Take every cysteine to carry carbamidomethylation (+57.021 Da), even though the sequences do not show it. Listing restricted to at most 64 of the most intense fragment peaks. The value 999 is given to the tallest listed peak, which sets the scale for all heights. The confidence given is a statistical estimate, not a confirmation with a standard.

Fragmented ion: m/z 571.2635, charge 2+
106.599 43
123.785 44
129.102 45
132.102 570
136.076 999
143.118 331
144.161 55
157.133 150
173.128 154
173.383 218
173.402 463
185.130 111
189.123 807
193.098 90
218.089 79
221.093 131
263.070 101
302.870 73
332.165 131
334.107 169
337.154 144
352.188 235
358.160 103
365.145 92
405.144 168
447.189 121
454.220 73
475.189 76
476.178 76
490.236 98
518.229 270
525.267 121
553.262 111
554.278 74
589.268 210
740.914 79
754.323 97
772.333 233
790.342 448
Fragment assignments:
| m/z | ion |
|---|---|
| 132.102 | y1 |
| 189.123 | y2 |
| 352.188 | y3 |
| 553.262 | y6 |
| 185.130 | b2 |
| 332.165 | b3 |
| 447.189 | b4 |
| 518.229 | b5 |
| 589.268 | b6 |
| 790.342 | b9 |
| 525.267 | b6-CH4SO |
| 772.333 | b9-H2O |
| 157.133 | a2 |
| 490.236 | a5 |
| 193.098 | int GY-CO |
| 221.093 | int GY |
| 263.070 | int M(ox)D |
| 334.107 | int M(ox)DA |
| 365.145 | int SGGY |
| 405.144 | int M(ox)DAA |
| 136.076 | Y immonium |
What it could be:
- AIM(ox)DAASGGYGL: very high
Mods: oxidation on M3
Elemental formula: C48H76N12O18S
Calculated monoisotopic mass: 1140.5121 Da
Precursor error: +0.3 ppm
Bond coverage: 8 of 11
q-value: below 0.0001
Neutral mass: 1140.512 Da
Cleavage: one end was not made by the enzyme
Order not fixed by the main ion series: A1-I2, S7-G9

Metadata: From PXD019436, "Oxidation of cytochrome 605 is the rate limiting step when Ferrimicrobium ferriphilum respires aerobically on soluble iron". Biological source: Ferrimicrobium acidiphilum DSM 19497. Sample conditions: run type: fraction series; strain: DSM 19497; material: cells; fraction: basic reverse phase fraction 06. Proteolysis was carried out with trypsin. Instrument: Orbitrap Fusion, HCD.